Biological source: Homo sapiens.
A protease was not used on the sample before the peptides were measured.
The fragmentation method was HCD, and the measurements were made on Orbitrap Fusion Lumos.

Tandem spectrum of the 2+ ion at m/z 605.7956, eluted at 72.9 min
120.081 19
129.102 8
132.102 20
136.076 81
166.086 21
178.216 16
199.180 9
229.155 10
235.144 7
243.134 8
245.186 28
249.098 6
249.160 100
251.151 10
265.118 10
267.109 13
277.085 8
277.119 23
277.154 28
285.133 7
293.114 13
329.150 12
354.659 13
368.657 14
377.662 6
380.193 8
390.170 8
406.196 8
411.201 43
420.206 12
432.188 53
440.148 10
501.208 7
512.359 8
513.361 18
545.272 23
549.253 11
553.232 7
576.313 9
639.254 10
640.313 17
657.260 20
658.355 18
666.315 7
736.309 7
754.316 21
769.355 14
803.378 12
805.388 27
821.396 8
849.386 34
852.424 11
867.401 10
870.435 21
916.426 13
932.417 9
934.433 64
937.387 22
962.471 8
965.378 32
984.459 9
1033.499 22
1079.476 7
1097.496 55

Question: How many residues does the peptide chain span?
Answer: Peptide length = 9 residues.

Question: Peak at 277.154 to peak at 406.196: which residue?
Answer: With a residue mass of 129.043, glutamate (E) matches the gap of 129.042.

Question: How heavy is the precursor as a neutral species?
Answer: 1209.577 Da; that is (m/z − 1.00728) times 2.

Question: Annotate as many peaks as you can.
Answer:
| m/z | ion |
|---|---|
| 166.09 | y1 +F |
| 432.19 | y3 +HE |
| 545.27 | y4 +L |
| 658.36 | y5 +I |
| 805.39 | y6 +M[Oxidation] |
| 934.43 | y7 +E |
| 1097.50 | y8 +Y |
| 549.25 | y8^2+ |
| 277.15 | b2 +IY |
| 406.20 | b3 +E |
| 553.23 | b4 +M[Oxidation] |
| 666.32 | b5 +I |
| 277.12 | y2-H2O |
| 870.44 | y7-CH4SO |
| 916.43 | y7-H2O |
| 1033.50 | y8-CH4SO |
| 1079.48 | y8-H2O |
| 249.16 | a2 |
| 249.10 | internal HE-H2O |
| 251.15 | internal LH |
| 265.12 | internal YE-CO |
| 267.11 | internal HE |
| 277.09 | internal EM[Oxidation] |
| 293.11 | internal YE |
| 380.19 | internal LHE |
| 390.17 | internal EM[Oxidation]I |
| 440.15 | internal YEM[Oxidation] |
| 120.08 | immonium F |
| 136.08 | immonium Y |

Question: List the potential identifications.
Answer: IYEM[Oxidation]ILHEF (prob. 99%)

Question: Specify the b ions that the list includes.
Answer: b2, b3, b4 and b5.

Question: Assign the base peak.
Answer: The peak at m/z 249.160 is assigned to a2, which represents the first 2 residues (IY), charge 1+, minus CO.